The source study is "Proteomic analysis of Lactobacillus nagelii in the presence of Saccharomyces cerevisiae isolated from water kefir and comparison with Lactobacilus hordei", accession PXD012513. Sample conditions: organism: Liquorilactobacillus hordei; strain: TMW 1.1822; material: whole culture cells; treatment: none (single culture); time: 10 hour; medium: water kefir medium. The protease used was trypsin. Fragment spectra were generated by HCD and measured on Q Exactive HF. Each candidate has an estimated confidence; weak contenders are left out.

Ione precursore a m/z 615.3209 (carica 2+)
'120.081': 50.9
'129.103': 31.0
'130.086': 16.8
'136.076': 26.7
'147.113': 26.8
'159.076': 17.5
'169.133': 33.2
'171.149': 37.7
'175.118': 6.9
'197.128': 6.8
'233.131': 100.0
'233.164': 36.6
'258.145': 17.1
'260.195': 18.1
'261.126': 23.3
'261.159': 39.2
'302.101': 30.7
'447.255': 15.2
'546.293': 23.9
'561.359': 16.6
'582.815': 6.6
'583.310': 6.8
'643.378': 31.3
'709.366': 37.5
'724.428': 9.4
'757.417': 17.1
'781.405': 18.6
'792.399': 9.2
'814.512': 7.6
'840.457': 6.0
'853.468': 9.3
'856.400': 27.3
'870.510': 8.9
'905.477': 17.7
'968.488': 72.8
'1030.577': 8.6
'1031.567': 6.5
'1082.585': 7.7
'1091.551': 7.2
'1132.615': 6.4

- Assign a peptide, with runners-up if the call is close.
  LFLM[Oxidation]YTGNVR (99%)

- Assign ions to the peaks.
  175.118 [y1]; 546.293 [y5]; 709.366 [y6]; 856.400 [y7]; 261.159 [b2]; 792.399 [y7-CH4SO]; 905.477 [y8-CH4SO]; 233.164 [a2]; 120.081 [Imm-F]; 136.076 [Imm-Y]

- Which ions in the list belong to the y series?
  y1, y5, y6 and y7.

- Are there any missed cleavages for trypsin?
  No missed cleavages.

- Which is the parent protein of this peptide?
  Sucrose-6-phosphate hydrolase (BSQ50_03380, A0A3Q8CBJ6, Liquorilactobacillus nagelii), residues 117 to 126; it is shared, with other genes numbering 1.